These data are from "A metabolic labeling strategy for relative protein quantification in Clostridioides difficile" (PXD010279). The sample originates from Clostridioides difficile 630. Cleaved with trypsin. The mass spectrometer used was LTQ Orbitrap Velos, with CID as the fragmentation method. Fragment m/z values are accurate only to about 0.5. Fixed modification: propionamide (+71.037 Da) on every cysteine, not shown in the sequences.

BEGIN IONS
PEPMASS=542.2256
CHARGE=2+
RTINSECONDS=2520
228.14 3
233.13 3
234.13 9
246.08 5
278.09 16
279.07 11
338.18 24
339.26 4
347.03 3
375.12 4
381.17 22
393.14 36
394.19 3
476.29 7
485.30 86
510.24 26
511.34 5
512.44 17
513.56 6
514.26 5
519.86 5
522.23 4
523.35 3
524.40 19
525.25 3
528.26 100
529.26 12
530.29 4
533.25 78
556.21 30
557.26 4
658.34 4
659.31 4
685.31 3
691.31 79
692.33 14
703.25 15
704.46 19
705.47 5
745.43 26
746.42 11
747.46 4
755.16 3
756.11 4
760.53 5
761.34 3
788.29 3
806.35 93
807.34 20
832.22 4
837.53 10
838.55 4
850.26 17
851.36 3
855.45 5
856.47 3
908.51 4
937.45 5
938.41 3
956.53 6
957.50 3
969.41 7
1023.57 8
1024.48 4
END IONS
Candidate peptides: {"GGYDYFM(ox)SK": "high, 99%"}
Monoisotopic mass: 1082.4379 Da
Matched intensity: 73%
Protein: Glutamine--fructose-6-phosphate aminotransferase [isomerizing] (glmS, Q18CK9)
Protein's organism: Clostridioides difficile
Neutral mass: 1082.437 Da
Order taken from the database: none
Fragment annotation: 234.13 y2 | 278.09 b3 | 375.12 b4-H2O | 381.17 y3 | 393.14 b4 | 394.19 b4 isotope | 485.30 y7++ | 510.24 y4-H2O | 511.34 y4-H2O isotope | 528.26 y4 | 529.26 y4 isotope | 533.25 prec-H2O++ | 556.21 b5 | 557.26 b5 isotope | 685.31 b6-H2O | 691.31 y5 | 692.33 y5 isotope | 703.25 b6 | 788.29 y6-H2O | 806.35 y6 | 807.34 y6 isotope | 832.22 b7-H2O | 850.26 b7 | 851.36 b7 isotope | 937.45 b8 | 938.41 b8 isotope | 969.41 y7